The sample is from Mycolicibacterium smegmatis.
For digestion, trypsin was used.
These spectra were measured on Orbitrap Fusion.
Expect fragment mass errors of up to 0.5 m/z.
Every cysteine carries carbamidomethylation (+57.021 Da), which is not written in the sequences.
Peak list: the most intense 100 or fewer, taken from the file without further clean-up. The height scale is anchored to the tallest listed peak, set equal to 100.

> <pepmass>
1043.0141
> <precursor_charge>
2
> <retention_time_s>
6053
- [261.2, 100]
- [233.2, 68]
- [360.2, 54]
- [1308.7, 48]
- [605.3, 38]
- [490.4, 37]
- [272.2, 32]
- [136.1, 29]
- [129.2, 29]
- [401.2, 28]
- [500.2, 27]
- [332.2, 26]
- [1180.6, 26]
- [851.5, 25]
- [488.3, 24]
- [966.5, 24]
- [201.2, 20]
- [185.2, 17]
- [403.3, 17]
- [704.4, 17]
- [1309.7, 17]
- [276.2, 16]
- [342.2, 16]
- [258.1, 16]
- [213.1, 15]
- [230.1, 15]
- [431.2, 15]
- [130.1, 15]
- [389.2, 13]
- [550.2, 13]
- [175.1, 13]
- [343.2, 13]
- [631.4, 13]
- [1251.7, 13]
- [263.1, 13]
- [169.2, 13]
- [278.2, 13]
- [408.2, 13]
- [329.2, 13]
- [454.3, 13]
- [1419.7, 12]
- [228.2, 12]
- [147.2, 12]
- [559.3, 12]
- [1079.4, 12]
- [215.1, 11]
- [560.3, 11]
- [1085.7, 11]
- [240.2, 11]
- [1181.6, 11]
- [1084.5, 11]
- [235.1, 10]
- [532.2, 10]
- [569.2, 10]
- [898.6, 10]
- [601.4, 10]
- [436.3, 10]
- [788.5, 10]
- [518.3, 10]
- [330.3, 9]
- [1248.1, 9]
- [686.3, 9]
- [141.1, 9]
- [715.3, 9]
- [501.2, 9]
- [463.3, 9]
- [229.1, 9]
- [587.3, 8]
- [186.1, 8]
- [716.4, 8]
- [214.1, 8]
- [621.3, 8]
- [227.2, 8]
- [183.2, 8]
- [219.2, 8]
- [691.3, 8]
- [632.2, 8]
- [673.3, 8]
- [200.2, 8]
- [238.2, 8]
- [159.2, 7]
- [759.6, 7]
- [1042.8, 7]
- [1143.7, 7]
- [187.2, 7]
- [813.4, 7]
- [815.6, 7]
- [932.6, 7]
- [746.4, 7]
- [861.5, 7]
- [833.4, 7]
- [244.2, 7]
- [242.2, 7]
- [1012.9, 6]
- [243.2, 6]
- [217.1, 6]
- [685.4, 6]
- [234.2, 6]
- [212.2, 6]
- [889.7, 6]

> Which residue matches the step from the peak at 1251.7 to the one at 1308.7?
The two peaks differ by 57.0; this matches glycine (G), residue mass 57.0.

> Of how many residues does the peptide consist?
It has 19 residues.

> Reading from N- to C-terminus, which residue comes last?
The residue is lysine (K).

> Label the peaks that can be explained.
147.2: y1; 276.2: y2; 389.2: y3; 490.4: y4; 605.3: y5; 704.4: y6; 851.5: y7; 966.5: y8; 1079.4: y9; 1180.6: y10; 1251.7: y11; 1308.7: y12; 898.6: y16²⁺; 219.2: b2; 550.2: b5; 129.2: y1-H2O; 258.1: y2-H2O; 587.3: y5-H2O; 833.4: y7-H2O; 1419.7: y13-NH3; 201.2: b2-H2O; 272.2: b3-H2O; 532.2: b5-H2O; 631.4: b6-H2O; 621.3: a6; 136.1: imm(Y); 1181.6: y10 isotope; 1309.7: y12 isotope

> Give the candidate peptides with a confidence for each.
MSAPYVQGATIDFVDTIEK (prob. 0.99)